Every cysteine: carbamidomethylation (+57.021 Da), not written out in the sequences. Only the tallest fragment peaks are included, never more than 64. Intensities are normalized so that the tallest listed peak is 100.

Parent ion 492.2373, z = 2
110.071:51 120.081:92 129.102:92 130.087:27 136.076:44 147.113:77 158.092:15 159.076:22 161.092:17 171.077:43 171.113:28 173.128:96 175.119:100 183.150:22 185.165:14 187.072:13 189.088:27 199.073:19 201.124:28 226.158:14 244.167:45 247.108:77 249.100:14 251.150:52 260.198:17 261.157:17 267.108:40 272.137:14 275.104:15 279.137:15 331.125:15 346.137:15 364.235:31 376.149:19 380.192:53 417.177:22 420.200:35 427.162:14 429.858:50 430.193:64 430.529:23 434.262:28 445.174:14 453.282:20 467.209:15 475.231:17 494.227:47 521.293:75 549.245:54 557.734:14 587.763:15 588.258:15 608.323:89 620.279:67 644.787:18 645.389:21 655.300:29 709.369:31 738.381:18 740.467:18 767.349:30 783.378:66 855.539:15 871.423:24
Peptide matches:
1) (pyro)-QYTSSSSIK | 0.99
PTMs: cyclisation to pyroglutamate on the N-terminus; Theoretical neutral mass: 982.4607 Da; Precursor mass error: -0.7 ppm; Intensity explained: 27%; Bond coverage: 6 of 8; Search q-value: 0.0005; From protein: Keratin, type I cytoskeletal 14 (KRT14, F1MC11); Neutral mass: 982.460 Da; Order not fixed by the main ion series: Q1-Y2
Ion assignments: 129.102 y1-H2O | 130.087 y1-NH3 | 136.076 immonium Y | 147.113 y1 | 247.108 a2 | 260.198 y2 | 275.104 b2 | 376.149 b3 | 434.262 y4 | 445.174 b4-H2O | 521.293 y5 | 608.323 y6 | 709.369 y7
Probably co-isolated: ESFAEMNR/2 at m/z 492.22, with 175.119 y1 | 420.200 y3 | 549.245 y4 | 620.279 y5 | 767.349 y6

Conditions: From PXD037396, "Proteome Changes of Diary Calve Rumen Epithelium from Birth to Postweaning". Sample from Bos taurus. Experimental condition: strain: Holstein; material: rumen epithelium. Cleaved with trypsin. The peptide ions were fragmented by HCD; the mass spectrometer was Q Exactive HF.